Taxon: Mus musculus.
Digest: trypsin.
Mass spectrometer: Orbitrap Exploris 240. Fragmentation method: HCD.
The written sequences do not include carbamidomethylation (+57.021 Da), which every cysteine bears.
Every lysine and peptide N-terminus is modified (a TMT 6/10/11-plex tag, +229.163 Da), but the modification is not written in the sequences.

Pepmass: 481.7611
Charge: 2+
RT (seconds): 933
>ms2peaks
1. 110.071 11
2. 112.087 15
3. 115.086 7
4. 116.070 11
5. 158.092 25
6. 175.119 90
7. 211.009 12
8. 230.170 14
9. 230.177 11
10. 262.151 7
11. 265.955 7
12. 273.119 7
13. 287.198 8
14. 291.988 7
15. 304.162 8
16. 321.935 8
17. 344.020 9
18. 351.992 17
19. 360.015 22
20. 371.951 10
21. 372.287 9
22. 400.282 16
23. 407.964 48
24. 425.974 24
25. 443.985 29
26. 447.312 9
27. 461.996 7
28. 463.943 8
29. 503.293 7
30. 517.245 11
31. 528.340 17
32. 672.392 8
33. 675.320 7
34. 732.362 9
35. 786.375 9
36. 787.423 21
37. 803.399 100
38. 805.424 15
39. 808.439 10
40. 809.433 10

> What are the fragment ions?
175.119: y1; 503.293: y5; 517.245: b3; 675.320: b5; 158.092: y1-NH3; 112.087: imm(R-NH3); 230.170: whole tag

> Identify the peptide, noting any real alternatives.
  DDGASLR - 95%